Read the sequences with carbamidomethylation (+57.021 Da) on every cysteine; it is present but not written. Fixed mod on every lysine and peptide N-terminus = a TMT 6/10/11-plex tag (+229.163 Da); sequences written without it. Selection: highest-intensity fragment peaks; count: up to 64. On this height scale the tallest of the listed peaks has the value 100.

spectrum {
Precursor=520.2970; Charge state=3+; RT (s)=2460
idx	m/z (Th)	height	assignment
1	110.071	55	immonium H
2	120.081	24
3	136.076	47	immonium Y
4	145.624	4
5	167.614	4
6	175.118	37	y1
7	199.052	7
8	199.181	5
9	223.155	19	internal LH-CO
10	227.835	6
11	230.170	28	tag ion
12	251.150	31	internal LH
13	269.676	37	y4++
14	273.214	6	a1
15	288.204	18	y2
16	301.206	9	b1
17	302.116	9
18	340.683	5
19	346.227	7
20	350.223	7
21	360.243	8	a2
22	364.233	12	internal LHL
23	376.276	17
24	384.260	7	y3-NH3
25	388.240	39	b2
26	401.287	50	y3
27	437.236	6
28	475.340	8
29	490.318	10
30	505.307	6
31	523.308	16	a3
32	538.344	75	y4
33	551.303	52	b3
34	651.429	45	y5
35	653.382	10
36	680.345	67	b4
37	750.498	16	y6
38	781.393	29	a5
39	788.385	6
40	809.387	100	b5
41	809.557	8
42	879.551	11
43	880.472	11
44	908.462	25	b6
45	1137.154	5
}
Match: ASYEEVLHLLR [very high, 99%]
Modifications: only the fixed ones; Molecular formula: C68[13C]4H116N17[15N]O20; Theoretical neutral mass: 1557.8718 Da; Species: Homo sapiens; Specificity: one end was not made by the enzyme

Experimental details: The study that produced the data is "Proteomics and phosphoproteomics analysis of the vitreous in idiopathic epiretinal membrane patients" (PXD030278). The origin of the sample is Homo sapiens. Sample details: material: vitreous humor. Proteins were digested with trypsin. Spectra were recorded on Orbitrap Exploris 480 using HCD fragmentation.